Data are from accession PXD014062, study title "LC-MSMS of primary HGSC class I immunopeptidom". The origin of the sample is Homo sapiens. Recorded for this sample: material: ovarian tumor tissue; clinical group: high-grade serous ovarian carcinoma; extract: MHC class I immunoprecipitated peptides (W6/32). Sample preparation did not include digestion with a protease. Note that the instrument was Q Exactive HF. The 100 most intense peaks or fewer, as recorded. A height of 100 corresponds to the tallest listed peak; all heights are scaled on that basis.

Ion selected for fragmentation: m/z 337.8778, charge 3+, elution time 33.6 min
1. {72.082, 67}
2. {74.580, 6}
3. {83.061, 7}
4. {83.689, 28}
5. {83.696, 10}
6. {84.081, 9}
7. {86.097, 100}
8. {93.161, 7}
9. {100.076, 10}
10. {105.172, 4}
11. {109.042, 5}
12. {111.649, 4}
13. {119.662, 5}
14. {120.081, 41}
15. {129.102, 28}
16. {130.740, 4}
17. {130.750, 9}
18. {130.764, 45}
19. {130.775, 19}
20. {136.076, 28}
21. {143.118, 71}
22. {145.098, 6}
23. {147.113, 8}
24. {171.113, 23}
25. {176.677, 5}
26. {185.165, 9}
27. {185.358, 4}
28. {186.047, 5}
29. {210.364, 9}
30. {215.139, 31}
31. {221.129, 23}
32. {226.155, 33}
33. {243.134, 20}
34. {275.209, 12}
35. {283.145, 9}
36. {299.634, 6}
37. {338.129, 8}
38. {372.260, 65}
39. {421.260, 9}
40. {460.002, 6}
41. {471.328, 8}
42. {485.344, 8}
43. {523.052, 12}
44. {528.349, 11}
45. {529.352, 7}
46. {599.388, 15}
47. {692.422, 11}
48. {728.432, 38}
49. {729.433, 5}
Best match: AVIENLPKK (near certain)
Mods: none
Mass error: -0.8 ppm
Intensity explained: 59%
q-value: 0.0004
Source protein: Probable ATP-dependent RNA helicase DDX10 (DDX10, Q13206)
Location: 238-246
Measured neutral mass: 1010.612 Da
Peak assignments:
y_1 147.113
y_2 275.209
y_3 372.260
y_4 485.344
y_5 599.388
y_6 728.432
y_7++ 421.260
b_2 171.113
y_1-H2O 129.102
a_2 143.118
IE-CO internal 215.139
PK internal 226.155
IE internal 243.134
imm. V 72.082
imm. K-NH3 84.081
imm. L/I 86.097
y_6 13C 729.433